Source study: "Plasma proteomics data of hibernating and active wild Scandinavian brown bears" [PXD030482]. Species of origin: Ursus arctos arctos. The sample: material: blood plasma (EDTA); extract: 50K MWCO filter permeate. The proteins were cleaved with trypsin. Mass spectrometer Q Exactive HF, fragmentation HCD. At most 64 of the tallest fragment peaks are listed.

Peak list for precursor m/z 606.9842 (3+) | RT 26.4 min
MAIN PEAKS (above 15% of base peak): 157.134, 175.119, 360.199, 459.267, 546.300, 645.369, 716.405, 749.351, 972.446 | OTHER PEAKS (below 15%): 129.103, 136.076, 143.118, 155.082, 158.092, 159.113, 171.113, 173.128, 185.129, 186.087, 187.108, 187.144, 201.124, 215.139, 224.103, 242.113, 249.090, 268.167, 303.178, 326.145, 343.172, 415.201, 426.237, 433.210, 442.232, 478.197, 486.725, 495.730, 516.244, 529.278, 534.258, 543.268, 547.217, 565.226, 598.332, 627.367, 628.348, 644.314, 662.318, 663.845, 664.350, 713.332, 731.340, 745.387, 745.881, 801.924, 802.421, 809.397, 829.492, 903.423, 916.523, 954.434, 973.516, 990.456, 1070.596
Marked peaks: 546.300: y5, 645.369: y6, 716.405: y7, 360.199: y3, 459.267: y4, 972.446: b10-H2O, 175.119: y1, 157.134: a2, 749.351: b7, 990.456: b10, 187.144: int IT-CO, 731.340: b7-H2O, 185.129: b2, 173.128: int SL-CO, 829.492: y8, 224.103: int SPG-H2O, 662.318: b6, 249.090: int TM[Oxidation], 242.113: int SPG, 1070.596: y11, 534.258: b5, 343.172: y3-NH3, 143.118: int AV-CO, 529.278: y5-NH3, 215.139: int IT, 201.124: int SL, 644.314: b6-H2O, 187.108: int VS, 159.113: int VS-CO, 478.197: int TM[Oxidation]TQ, 303.178: y2, 155.082: int PG, 903.423: b9, 158.092: y1-NH3, 916.523: y9, 415.201: b4-H2O, 809.397: y16-NH3++, 433.210: b4, 268.167: b3-H2O, 426.237: int PGSLA, 171.113: int AV, 186.087: int GQ, 516.244: b5-H2O
Leading candidate: AITM[Oxidation]TQSPGSLAVSVGQR
Match probability: 0.99
Theoretical neutral mass: 1817.9305 Da
Mass error: +0.1 ppm
Matched intensity: 83%
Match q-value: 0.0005
Specificity: one end was not made by the enzyme